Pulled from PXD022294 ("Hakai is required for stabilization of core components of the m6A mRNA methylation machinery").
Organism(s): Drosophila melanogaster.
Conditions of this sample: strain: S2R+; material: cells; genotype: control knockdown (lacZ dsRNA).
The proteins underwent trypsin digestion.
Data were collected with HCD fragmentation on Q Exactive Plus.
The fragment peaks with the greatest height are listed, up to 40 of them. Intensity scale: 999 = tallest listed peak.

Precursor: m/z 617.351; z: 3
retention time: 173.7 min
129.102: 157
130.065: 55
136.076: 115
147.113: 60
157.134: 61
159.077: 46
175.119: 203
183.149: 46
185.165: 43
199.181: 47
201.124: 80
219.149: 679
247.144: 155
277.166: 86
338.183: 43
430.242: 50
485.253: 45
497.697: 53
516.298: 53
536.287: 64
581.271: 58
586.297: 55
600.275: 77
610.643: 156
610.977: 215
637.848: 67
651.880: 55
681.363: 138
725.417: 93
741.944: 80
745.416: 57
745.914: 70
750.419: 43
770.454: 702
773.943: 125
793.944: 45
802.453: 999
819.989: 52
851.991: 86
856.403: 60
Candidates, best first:
- FVGPFTRPVVTIM[Oxidation]TLR, high
Elemental formula: C86H140N22O21S; Calculated mass: 1849.0284 Da; Matched intensity: 65%; Bond coverage: 8 of 15; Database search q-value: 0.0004; Observed mass: 1849.031 Da
Identified fragments:
* 802.453 = y14++
* 770.454 = y14-CH4SO++
* 219.149 = a2
* 175.119 = y1
* 247.144 = b2
* 773.943 = y13++
* 725.417 = y12++
* 851.991 = y15++
* 201.124 = int(VT)
* 741.944 = y13-CH4SO++
* 536.287 = y4
* 651.880 = y11++
* 516.298 = y13+++
* 819.989 = y15-CH4SO++
* 793.944 = y14-NH3++
* 750.419 = y6